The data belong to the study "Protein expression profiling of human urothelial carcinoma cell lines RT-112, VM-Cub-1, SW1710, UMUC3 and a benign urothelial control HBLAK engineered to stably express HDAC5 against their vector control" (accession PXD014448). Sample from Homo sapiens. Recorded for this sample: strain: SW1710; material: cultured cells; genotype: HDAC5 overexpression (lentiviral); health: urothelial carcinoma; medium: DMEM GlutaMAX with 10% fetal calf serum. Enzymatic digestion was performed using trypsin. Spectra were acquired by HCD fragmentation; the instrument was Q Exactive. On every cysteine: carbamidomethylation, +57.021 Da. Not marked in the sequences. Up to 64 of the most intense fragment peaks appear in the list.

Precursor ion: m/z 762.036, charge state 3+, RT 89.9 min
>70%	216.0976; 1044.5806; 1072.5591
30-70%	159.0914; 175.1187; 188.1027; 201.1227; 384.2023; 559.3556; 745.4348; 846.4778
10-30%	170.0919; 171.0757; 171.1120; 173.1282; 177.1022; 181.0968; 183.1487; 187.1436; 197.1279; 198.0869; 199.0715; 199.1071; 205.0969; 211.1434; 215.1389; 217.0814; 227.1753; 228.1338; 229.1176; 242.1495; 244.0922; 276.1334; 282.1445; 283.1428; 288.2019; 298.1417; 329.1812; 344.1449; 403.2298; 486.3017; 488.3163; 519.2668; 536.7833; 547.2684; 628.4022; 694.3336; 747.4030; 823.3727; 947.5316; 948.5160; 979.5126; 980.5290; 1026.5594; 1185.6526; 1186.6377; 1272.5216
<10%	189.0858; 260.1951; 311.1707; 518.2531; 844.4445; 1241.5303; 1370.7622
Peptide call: VFHYFESNSEPTTWASIIR [99%]
Intensity explained: 36% | Bond coverage: 12 of 18 | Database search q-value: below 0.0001
Explained peaks: 159.0914 = immonium W, 175.1187 = y1, 288.2019 = y2, 384.2023 = b3, 488.3163 = y4, 519.2668 = a4, 547.2684 = b4, 559.3556 = y5, 694.3336 = b5, 745.4348 = y6, 823.3727 = b6, 846.4778 = y7, 947.5316 = y8, 1044.5806 = y9